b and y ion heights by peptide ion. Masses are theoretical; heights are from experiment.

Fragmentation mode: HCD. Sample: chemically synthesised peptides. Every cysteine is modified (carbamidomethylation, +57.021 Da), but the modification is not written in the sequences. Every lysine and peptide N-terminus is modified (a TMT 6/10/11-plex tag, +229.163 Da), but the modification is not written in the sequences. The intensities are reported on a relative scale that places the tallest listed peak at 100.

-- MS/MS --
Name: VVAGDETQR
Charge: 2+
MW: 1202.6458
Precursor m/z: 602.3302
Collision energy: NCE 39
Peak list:
(175.119,70) [y1]
(303.178,8) [y2]
(329.239,96) [b1]
(404.225,35) [y3]
(428.307,55) [b2]
(499.344,27) [b3]
(533.268,92) [y4]
(556.366,17) [b4]
(671.393,100) [b5]
(705.316,14) [y6]
(776.353,38) [y7]
(800.435,56) [b6]
(875.422,76) [y8]
(901.483,22) [b7]
(1029.541,15) [b8]

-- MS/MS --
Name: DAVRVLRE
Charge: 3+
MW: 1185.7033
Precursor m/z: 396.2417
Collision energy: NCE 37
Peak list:
(148.060,8) [y1]
(304.162,8) [y2]
(336.206,52) [b4++]
(336.711,19) [y5++]
(345.197,76) [b1]
(385.740,18) [b5++]
(386.245,9) [y6++]
(416.234,100) [b2]
(417.246,45) [y3]
(421.764,60) [y7++]
(442.282,17) [b6++]
(515.303,37) [b3]
(516.314,49) [y4]

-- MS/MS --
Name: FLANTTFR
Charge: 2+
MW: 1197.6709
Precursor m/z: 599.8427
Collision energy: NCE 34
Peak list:
(175.119,100) [y1]
(322.187,15) [y2]
(377.239,72) [b1]
(423.235,9) [y3]
(490.323,48) [b2]
(524.283,9) [y4]
(561.360,46) [b3]
(638.326,12) [y5]
(675.403,50) [b4]
(709.363,43) [y6]
(776.450,39) [b5]
(822.447,69) [y7]
(877.498,52) [b6]
(1024.567,22) [b7]

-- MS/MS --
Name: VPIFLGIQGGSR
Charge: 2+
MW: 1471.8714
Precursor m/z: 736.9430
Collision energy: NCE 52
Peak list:
(175.119,47) [y1]
(262.151,8) [y2]
(329.239,100) [b1]
(376.194,16) [y4]
(426.291,12) [b2]
(504.252,8) [y5]
(539.375,17) [b3]
(617.337,2) [y6]
(674.358,9) [y7]
(686.444,10) [b4]
(787.442,6) [y8]
(799.528,2) [b5]
(856.549,2) [b6]
(934.510,5) [y9]
(1047.595,2) [y10]
(1144.647,6) [y11]

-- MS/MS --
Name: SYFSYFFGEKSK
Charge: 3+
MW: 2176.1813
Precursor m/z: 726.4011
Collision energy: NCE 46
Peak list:
(317.202,100) [b1]
(376.276,44) [y1]
(410.786,6) [y3++]
(463.308,41) [y2]
(475.308,4) [y4++]
(480.266,65) [b2]
(503.818,6) [y5++]
(577.353,6) [y6++]
(627.334,50) [b3]
(714.366,69) [b4]
(820.566,4) [y3]
(877.429,27) [b5]
(1006.630,11) [y5]
(1024.498,14) [b6]
(1153.698,9) [y6]
(1171.566,4) [b7]
(1300.767,4) [y7]

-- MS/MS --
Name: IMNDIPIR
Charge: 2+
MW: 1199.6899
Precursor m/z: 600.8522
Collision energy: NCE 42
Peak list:
(175.119,47) [y1]
(288.203,1) [y2]
(343.254,26) [b1]
(385.256,31) [y3]
(474.295,12) [b2]
(498.340,86) [y4]
(588.338,12) [b3]
(613.367,3) [y5]
(703.365,100) [b4]
(727.410,3) [y6]
(816.449,16) [b5]
(858.450,11) [y7]
(913.501,3) [b6]